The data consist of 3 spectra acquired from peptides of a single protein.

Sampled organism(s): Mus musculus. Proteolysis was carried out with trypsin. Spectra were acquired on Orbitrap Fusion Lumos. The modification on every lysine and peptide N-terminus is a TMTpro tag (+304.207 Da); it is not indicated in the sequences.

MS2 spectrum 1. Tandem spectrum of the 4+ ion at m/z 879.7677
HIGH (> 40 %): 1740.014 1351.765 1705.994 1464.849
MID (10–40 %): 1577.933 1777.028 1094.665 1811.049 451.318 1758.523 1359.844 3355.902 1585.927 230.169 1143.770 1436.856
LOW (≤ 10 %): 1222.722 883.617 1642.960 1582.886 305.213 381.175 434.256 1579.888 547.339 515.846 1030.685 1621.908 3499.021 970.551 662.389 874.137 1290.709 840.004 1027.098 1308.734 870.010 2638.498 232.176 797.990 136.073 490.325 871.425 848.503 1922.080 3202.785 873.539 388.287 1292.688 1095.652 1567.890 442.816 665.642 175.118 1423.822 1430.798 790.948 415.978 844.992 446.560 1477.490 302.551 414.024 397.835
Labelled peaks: whole tag 305.213, int(PGPE) 381.175, b1 434.256, y1 451.318, b3++ 490.325, y3++ 515.846, b2 547.339, b9-NH3++ 844.992, y2 883.617, y3 1030.685, b4 1094.665, y4 1143.770, b5 1222.722, b6 1351.765, y6 1359.844, a7 1436.856, b7 1464.849, b8 1577.933, y8 1585.927, y9 1642.960, b9 1705.994, y10 1740.014, p++ 1758.523, b10 1777.028, y11 1811.049, y12-NH3 1922.080
First choice: ELKDQELIQAPGPESELFKK (99%)

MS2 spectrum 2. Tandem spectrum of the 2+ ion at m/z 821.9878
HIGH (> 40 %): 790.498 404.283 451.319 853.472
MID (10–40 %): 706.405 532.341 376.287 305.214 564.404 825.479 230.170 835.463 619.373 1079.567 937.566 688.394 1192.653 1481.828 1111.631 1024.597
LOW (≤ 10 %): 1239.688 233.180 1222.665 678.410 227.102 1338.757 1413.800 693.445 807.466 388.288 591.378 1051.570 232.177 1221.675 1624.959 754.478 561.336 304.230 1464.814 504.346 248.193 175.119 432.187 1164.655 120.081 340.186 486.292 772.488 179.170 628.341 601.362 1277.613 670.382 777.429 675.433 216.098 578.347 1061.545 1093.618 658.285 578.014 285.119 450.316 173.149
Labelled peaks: imm(F) 120.081, int(QS) 216.098, int(PE) 227.102, whole tag 305.214, int(PEI) 340.186, a1 376.287, b1 404.283, y1 451.319, a2 504.346, b2 532.341, y2 564.404, a3 591.378, b3-H2O 601.362, b3 619.373, y3-H2O 675.433, a4 678.410, b4-H2O 688.394, y3 693.445, b4 706.405, y4-H2O 772.488, y4 790.498, a5 825.479, b5-H2O 835.463, b5 853.472, y5 937.566, y6 1024.597, a7 1051.570, b7 1079.567, y7-H2O 1093.618, y7 1111.631, a8 1164.655, b8 1192.653, y8-H2O 1221.675, y8-NH3 1222.665, y8 1239.688
First choice: VQSSFPEIK (99%)

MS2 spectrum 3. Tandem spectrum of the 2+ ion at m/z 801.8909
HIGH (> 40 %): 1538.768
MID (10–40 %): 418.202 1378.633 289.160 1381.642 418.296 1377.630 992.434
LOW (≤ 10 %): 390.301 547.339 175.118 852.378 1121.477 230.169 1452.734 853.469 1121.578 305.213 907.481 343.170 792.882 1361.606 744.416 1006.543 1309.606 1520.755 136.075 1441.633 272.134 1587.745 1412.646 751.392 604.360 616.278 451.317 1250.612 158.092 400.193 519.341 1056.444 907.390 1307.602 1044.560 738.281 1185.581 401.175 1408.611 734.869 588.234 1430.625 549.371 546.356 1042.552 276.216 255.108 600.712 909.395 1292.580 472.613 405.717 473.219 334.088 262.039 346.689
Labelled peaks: imm(Y) 136.075, y1-NH3 158.092, y1 175.118, y2-NH3 272.134, y2 289.160, whole tag 305.213, a1 390.301, y3-H2O 400.193, y3-NH3 401.175, y3 418.202, b1 418.296, a2 519.341, b2 547.339, b3 604.360, b5-CH4SO 744.416, b4 751.392, p-H2O++ 792.882, y7 852.378, b6-CH4SO 907.481, y9-CH4SO 992.434, b7-CH4SO 1006.543, y9 1056.444, y10-CH4SO 1121.477, b8-CH4SO 1121.578, b8 1185.581, b9-CH4SO 1250.612
First choice: IEGM(ox)GYVDENR (98%)

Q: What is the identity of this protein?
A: Microtubule-associated protein (Map4, A0A0G2JFH2).

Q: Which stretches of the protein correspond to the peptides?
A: ELKDQELIQAPGPESELFKK (367-386), VQSSFPEIK (698-706), IEGMGYVDENR (721-731).

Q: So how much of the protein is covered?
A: The sequence coverage is 40 of 1441 residues, equal to 3%.